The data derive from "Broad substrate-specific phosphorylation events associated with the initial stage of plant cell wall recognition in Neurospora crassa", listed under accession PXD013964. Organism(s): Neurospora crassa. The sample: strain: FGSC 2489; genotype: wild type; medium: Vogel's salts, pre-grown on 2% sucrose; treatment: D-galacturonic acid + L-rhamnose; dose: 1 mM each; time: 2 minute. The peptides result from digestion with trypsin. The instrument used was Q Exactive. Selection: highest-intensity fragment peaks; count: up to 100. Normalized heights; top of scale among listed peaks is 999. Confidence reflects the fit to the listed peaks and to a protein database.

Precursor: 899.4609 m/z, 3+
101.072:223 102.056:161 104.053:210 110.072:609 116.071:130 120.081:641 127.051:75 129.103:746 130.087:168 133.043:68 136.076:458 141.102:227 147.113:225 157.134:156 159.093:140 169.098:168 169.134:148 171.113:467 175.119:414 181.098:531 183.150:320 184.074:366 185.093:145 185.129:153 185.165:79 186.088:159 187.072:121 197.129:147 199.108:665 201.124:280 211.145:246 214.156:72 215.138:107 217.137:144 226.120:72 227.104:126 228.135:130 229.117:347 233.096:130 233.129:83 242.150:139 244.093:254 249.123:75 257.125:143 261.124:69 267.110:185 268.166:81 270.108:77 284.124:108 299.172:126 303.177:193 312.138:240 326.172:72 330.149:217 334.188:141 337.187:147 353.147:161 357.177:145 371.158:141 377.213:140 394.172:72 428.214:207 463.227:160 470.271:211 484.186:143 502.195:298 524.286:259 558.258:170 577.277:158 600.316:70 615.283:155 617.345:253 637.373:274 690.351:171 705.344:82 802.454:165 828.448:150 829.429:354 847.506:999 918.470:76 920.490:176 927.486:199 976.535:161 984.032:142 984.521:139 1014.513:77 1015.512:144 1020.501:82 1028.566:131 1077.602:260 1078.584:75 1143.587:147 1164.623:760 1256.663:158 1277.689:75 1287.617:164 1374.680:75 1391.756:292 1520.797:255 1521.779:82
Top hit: GDPTMIDLPVHENISTEPILFTTR (very strong, 99%)
Modifications: none
Molecular formula: C119H190N30O39S
Calculated mass: 2695.3527 Da
Intensity explained: 42%
Cleavages seen: 18 of 23
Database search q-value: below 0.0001
From protein: Glycerophosphocholine phosphodiesterase Gde1 (NCU01747, Q1K5R7)
Protein's organism: Neurospora crassa
Observed mass: 2695.361 Da
Annotated peaks:
ion	m/z
y1	175.119
y3	377.213
y4	524.286
y5	637.373
y7	847.506
y8	976.535
y9	1077.602
y10	1164.623
y11	1277.689
y12	1391.756
y13	1520.797
y14^2+	829.429
y16^2+	927.486
y17^2+	984.032
b3	270.108
b4	371.158
b5	502.195
b6	615.283
y16-18^2+	918.470
b4-18	353.147
b5-18	484.186
b12-18	1287.617
int. PTM-18	312.138
int. DLP	326.172
int. PTM	330.149
int. PVH	334.188
int. ENI	357.177
int. PVHE	463.227
int. PTMID	558.258
int. PVHEN	577.277
imm. E	102.056
imm. M	104.053
imm. H	110.072
imm. F	120.081